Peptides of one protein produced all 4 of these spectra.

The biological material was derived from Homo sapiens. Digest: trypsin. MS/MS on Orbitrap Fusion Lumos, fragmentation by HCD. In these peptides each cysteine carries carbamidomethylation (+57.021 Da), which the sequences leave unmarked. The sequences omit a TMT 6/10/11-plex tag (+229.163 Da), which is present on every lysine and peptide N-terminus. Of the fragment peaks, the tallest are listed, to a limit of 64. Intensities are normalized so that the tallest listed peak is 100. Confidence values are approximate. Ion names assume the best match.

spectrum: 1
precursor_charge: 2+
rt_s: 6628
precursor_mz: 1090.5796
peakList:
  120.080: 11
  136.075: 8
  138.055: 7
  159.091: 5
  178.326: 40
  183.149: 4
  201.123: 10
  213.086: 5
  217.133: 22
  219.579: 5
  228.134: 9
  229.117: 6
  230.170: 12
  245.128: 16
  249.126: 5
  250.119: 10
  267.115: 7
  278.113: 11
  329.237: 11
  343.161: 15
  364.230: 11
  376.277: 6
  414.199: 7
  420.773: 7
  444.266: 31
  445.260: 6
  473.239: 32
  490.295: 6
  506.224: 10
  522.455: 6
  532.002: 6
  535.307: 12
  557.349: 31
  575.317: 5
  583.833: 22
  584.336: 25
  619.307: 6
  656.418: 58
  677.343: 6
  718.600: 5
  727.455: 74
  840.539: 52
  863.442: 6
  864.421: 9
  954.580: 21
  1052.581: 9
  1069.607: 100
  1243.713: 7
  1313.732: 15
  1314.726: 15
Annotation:
y2 249.126
b1 329.237
b2 444.266
b3 557.349
b4 656.418
b5 727.455
b6 840.539
b7 954.580
b8 1069.607
b10 1313.732
b8-NH3 1052.581
DI-CO internal 201.123
DP internal 213.086
PF-CO internal 217.133
IN internal 228.134
DI internal 229.117
PF internal 245.128
NY-CO internal 250.119
NY internal 278.113
IND internal 343.161
AIND internal 414.199
DPFI internal 473.239
DLNY internal 506.224
F immonium 120.080
Y immonium 136.075
whole tag 230.170
b10 iso1 1314.726
Suggested sequence: VDIVAINDPFIDLNYMV
Confidence: 99%
Could also be: none

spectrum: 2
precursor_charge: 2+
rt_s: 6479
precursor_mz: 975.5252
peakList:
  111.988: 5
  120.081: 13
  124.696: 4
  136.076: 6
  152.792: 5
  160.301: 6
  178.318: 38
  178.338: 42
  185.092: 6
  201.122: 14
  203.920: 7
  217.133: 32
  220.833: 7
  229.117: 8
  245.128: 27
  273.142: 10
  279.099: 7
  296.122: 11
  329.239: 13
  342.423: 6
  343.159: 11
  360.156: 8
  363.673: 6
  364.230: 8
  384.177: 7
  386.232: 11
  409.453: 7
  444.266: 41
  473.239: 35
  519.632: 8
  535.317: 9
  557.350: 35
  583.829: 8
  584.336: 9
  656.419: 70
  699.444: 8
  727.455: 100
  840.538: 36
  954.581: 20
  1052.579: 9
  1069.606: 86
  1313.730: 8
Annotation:
y2 296.122
b1 329.239
b2 444.266
b3 557.350
b4 656.419
b5 727.455
b6 840.538
b7 954.581
b8 1069.606
b10 1313.730
y2-NH3 279.099
b8-NH3 1052.579
DI-CO internal 201.122
PF-CO internal 217.133
DI internal 229.117
PF internal 245.128
IND internal 343.159
DPF internal 360.156
DPFI internal 473.239
F immonium 120.081
Y immonium 136.076
Suggested sequence: VDIVAINDPFIDLNY
Confidence: 99%
Could also be: none

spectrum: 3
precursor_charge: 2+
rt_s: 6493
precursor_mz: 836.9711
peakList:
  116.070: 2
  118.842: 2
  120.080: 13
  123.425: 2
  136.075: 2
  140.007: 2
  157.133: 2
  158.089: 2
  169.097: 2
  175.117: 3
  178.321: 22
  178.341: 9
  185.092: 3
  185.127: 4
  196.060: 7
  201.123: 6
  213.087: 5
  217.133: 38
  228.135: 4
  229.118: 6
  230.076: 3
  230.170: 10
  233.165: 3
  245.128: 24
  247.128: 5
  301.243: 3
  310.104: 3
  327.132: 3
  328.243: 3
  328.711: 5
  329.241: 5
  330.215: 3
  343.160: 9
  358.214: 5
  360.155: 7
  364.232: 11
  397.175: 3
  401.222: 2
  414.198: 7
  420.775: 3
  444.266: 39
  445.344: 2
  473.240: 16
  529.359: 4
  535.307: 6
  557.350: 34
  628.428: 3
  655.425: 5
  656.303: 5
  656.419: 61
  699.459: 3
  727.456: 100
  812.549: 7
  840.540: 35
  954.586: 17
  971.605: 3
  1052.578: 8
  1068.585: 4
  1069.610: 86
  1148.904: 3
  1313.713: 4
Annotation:
y2 247.128
b1 329.241
b2 444.266
b3 557.350
b4 656.419
b5 727.456
b6 840.540
b7 954.586
b8 1069.610
y2-H2O 229.118
b8-NH3 1052.578
a1 301.243
a3 529.359
a4 628.428
a5 699.459
a6 812.549
AI-CO internal 157.133
DP-CO internal 185.092
AI internal 185.127
DP internal 213.087
PF-CO internal 217.133
IN internal 228.135
ND internal 230.076
PF internal 245.128
NDP internal 327.132
IND internal 343.160
PFI internal 358.214
DPF internal 360.155
AIND internal 414.198
DPFI internal 473.240
F immonium 120.080
whole tag 230.170
Suggested sequence: VDIVAINDPFIDL
Confidence: 99%
Could also be: none

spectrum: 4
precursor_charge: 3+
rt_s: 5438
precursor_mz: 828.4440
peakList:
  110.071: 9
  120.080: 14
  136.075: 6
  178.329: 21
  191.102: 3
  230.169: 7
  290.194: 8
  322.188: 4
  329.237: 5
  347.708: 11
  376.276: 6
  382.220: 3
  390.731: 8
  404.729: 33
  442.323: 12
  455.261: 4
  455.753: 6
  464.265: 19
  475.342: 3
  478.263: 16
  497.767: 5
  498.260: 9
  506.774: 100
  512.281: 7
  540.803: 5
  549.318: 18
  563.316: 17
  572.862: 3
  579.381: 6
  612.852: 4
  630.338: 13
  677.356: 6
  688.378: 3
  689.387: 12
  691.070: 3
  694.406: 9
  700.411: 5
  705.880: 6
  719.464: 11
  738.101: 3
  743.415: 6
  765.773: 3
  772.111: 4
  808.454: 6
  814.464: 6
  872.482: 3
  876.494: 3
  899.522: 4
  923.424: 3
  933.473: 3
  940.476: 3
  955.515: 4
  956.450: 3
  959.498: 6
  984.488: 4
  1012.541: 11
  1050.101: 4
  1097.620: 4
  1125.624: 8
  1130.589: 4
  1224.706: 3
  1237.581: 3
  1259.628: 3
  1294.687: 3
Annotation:
y2 191.102
y5 512.281
y11 1130.589
y12 1259.628
b1 329.237
b2 442.323
b3 579.381
b3(2+) 290.194
b4 694.406
b4(2+) 347.708
b5 808.454
b5(2+) 404.729
b6 955.515
b6(2+) 478.263
b7 1012.541
b7(2+) 506.774
b8 1125.624
b8(2+) 563.316
b9(2+) 612.852
b11(2+) 705.880
b7-H2O(2+) 497.767
b7-NH3(2+) 498.260
HAI internal 322.188
H immonium 110.071
F immonium 120.080
whole tag 230.169
Suggested sequence: VIHDNFGIVEGLM(ox)TTVHAITA
Confidence: 99%
Could also be: none

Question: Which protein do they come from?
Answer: Glyceraldehyde-3-phosphate dehydrogenase (GAPDH, P04406).

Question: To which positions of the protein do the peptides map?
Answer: VDIVAINDPFIDL (28-40), VDIVAINDPFIDLNY (28-42), VDIVAINDPFIDLNYMV (28-44), VIHDNFGIVEGLMTTVHAITA (163-183).

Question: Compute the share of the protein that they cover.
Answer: 38 out of 335 residues (11%).